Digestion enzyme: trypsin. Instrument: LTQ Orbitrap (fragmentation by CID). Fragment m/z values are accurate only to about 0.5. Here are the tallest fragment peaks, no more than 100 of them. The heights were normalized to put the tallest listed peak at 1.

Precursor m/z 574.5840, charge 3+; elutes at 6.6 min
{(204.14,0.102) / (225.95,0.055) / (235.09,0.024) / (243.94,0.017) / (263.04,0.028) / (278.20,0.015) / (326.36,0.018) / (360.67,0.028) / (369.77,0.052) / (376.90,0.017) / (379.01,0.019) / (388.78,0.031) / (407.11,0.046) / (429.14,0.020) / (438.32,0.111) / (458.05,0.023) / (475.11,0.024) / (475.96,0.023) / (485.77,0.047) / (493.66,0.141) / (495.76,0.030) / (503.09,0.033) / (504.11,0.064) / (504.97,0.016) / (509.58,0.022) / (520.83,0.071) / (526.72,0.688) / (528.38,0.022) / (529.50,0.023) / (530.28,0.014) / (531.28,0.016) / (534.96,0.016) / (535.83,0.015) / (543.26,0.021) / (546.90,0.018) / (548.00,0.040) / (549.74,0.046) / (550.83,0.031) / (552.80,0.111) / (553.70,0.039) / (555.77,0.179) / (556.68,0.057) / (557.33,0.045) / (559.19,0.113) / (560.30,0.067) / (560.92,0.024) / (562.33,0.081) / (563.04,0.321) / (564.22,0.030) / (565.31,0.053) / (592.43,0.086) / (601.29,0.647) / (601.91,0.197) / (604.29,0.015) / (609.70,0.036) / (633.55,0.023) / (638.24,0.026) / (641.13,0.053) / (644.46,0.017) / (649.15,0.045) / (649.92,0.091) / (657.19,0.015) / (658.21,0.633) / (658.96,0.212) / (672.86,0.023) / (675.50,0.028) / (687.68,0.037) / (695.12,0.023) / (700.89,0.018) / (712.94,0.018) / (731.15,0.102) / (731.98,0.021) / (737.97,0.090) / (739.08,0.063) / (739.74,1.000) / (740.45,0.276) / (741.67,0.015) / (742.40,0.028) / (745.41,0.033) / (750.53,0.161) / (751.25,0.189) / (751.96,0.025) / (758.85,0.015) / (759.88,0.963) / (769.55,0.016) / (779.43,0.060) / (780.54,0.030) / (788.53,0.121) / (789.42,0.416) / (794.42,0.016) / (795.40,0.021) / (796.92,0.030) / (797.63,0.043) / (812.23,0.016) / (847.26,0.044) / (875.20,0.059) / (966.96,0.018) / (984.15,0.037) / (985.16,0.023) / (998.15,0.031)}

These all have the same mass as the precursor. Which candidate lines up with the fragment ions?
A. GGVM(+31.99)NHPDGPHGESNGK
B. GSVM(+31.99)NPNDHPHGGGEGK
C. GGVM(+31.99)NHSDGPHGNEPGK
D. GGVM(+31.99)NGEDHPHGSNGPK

B fits best. Count the b and y ions that match: 7 for A, 24 for B, 12 for C and 7 for D.

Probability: 90%
Matched peaks:
739.74	y14++
759.88	b15++
526.72	y15+++
601.29	y12++
658.21	y13++
789.42	y15++
750.53	b15-H2O++
493.66	y14+++
788.53	b16++
552.80	y11++
438.32	y9++
731.15	y14-NH3++ or y14-H2O++
204.14	y2 or b4++
737.97	y8
592.43	y12-NH3++ or y12-H2O++
520.83	b5
504.11	y6
875.20	y9
641.13	y7
984.15	b9
985.16	b9 iso1
504.97	y6 iso1